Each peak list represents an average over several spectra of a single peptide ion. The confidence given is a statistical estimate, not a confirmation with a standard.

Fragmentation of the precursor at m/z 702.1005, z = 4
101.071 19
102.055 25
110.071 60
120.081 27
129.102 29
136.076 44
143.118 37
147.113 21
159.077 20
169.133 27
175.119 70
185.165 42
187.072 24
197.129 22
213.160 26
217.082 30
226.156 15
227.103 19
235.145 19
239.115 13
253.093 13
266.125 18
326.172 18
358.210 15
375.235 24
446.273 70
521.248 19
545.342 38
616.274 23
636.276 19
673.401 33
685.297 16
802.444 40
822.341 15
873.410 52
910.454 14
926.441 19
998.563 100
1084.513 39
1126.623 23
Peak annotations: 101.071 imm(Q) | 102.055 imm(E) | 110.071 imm(H) | 136.076 imm(Y) | 159.077 internal-AS | 169.133 internal-PV-CO | 175.119 y1 | 187.072 internal-GE | 197.129 internal-PV | 235.145 a2 | 239.115 internal-TH | 253.093 internal-HD | 266.125 internal-HQ | 326.172 internal-PVE | 358.210 y3-NH3 | 375.235 y3 | 446.273 y4 | 545.342 y5 | 616.274 b5 | 673.401 y6 | 685.297 b6-H2O | 802.444 y7 | 873.410 b8 | 910.454 y17^2 | 998.563 y9 | 1126.623 y10
Candidate: VYTHDSIGLGEDGPTHQPVEQVASLR
Certainty: fairly confident, 90%
Modified residues: none
Molecular formula: C121H189N35O42
Monoisotopic mass: 2804.3729 Da
Source protein: Transketolase 1 (tktA, P27302)
Residues: 458-483
Protein's organism: Escherichia coli
Order taken from the database: V1-D5, S6-G8, G10-H16, P18-V19, S24-L25

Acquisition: Sample source (organism): Escherichia coli. Ions fragmented via HCD.